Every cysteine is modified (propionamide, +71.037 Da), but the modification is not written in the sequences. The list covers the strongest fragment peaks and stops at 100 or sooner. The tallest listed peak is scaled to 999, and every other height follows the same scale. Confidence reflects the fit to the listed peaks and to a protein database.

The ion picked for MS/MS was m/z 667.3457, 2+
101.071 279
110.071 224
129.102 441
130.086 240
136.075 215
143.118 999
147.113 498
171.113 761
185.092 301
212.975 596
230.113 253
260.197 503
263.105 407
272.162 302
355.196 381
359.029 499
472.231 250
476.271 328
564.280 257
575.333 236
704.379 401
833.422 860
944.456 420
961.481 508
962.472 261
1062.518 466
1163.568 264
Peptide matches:
#1 GLTTQEEVSEIK [99%]
Formula: C56H96N14O23
Monoisotopic mass: 1332.6773 Da
Precursor error: -0.3 ppm
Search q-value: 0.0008
Peak identities: imm. Q (101.071), y1-H2O (129.102), y1-NH3 (130.086), a2 (143.118), y1 (147.113), b2 (171.113), internal-TQ (230.113), y2 (260.197), b3 (272.162), b4-H2O (355.196), y8-H2O^2 (472.231), y4 (476.271), y5 (575.333), y6 (704.379), y7 (833.422), y8-NH3 (944.456), y8 (961.481), y9 (1062.518), y10 (1163.568)

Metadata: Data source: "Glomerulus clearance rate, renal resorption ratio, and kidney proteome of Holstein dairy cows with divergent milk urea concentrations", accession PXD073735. The sample is from Bos taurus. Recorded for this sample: strain: German Holstein; material: kidney cortex and medulla; medium: total mixed ration, 15% crude protein. Digested with trypsin. MS used: Q Exactive HF.